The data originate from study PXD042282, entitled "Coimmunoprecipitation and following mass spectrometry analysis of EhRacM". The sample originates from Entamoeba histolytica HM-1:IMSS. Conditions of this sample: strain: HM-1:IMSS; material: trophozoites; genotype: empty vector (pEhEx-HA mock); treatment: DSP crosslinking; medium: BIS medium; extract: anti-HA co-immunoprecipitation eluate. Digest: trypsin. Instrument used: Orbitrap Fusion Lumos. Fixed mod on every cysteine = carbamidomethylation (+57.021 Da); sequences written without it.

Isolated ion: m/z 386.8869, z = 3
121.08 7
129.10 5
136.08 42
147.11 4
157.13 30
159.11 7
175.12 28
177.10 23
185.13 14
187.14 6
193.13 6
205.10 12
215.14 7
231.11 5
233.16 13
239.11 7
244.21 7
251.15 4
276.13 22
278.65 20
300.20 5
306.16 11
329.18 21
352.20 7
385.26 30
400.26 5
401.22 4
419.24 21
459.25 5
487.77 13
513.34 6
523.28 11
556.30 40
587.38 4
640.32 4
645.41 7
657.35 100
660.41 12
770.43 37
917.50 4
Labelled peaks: [(157.13, "a2"), (175.12, "y1"), (177.10, "GF-28 internal"), (185.13, "b2"), (187.14, "IT-28 internal"), (205.10, "GF internal"), (215.14, "IT internal"), (239.11, "TH internal"), (251.15, "HL internal"), (276.13, "AGF internal"), (278.65, "y4^2"), (306.16, "y2"), (329.18, "y5^2"), (352.20, "ITH internal"), (419.24, "y3"), (459.25, "y7^2"), (487.77, "y8^2"), (523.28, "y9^2"), (556.30, "y4"), (640.32, "y5-17"), (657.35, "y5"), (770.43, "y6"), (917.50, "y7")]
Ranked matches:
1) IAGFITHLMR 99%
Mods: none; Precursor mass error: +0.8 ppm; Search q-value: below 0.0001; Residues the ladder does not order: none